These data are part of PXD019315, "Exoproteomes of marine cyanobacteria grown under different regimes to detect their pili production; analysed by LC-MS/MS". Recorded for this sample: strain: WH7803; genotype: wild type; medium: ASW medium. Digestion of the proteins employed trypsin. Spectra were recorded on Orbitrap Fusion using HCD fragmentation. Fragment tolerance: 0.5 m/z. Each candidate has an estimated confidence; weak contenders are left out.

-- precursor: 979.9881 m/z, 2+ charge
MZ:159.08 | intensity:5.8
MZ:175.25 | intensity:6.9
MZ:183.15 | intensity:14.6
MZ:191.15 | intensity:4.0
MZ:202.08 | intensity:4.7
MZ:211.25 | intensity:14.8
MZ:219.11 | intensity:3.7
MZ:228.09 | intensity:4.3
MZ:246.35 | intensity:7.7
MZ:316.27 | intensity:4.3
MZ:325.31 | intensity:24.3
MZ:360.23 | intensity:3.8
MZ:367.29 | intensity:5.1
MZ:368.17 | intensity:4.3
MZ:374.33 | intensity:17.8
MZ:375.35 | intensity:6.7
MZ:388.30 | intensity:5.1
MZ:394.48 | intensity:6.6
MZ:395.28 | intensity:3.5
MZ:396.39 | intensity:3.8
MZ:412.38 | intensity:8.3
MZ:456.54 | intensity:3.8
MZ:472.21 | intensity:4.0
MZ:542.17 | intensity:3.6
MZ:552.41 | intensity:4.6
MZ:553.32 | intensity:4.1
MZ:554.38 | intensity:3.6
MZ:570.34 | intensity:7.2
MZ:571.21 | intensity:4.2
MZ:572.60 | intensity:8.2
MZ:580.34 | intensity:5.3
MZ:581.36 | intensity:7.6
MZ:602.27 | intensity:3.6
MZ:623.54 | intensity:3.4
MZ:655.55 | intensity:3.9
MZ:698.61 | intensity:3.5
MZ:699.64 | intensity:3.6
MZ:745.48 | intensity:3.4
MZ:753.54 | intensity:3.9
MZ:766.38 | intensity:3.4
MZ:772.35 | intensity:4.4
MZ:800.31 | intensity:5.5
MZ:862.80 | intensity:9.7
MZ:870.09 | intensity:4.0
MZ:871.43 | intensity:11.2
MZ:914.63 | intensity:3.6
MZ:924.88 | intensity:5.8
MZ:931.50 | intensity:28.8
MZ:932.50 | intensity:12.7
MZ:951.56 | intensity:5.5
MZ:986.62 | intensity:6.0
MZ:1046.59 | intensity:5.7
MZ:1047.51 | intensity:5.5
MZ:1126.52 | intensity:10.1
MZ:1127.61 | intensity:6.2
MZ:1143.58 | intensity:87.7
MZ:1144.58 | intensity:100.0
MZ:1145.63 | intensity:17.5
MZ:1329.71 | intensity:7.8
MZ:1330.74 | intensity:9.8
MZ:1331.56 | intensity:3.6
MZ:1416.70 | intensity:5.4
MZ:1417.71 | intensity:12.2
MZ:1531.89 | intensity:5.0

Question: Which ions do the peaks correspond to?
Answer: 175.25 [y1]; 246.35 [y2]; 374.33 [y3]; 931.50 [y8]; 1046.59 [y9]; 1143.58 [y10]; 572.60 [y10 2+]; 1416.70 [y12]; 871.43 [y15 2+]; 219.11 [b2]; 316.27 [b3]; 472.21 [y4-NH3]; 914.63 [y8-NH3]; 1126.52 [y10-NH3]; 412.38 [b4-NH3]; 191.15 [a2]; 159.08 [immonium W]; 932.50 [y8 isotope]; 1127.61 [y10-NH3 isotope]

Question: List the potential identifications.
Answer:
- FAPLNSWPDNTNLDKAR - very strong, 99%